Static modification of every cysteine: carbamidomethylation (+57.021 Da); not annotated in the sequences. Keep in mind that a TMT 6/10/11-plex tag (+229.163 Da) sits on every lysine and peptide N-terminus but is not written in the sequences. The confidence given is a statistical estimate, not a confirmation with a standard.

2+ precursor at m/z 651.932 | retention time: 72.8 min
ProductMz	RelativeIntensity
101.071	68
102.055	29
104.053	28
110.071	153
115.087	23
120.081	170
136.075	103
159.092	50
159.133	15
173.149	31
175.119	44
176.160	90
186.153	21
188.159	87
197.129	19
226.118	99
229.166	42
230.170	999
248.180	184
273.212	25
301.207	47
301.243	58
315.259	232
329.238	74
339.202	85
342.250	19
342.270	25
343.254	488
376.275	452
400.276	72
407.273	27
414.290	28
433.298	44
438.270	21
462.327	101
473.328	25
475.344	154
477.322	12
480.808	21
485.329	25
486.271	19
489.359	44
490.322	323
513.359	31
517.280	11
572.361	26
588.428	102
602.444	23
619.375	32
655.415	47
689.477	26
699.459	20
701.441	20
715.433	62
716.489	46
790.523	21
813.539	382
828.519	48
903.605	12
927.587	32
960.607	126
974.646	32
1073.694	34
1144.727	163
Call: LFPQLVK
Confidence in the match: very strong
Modified residues: only the fixed ones | Chemical formula: C58[13C]8H109N11[15N]2O13 | Explained intensity: 68% | Species: Oreochromis niloticus | Residues whose order the peaks leave open: none
Assignments:
mz,ion
230.170,intact tag
343.254,b1
376.275,y1
813.539,y5
490.322,b2
315.259,a1
120.081,Imm-F
475.344,y2
960.607,y6
588.428,y3
462.327,a2
226.118,int. PQ
339.202,int. PQL
101.071,Imm-Q
715.433,b4
828.519,b5
716.489,y4
927.587,b6
407.273,y5^2
480.808,y6^2
438.270,int. PQLV
699.459,y4-NH3
486.271,int. FPQL

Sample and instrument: Origin (species): Oreochromis niloticus niloticus. Recorded for this sample: fraction: 10. The proteins were cleaved with trypsin. Recorded with HCD fragmentation (instrument: Q Exactive).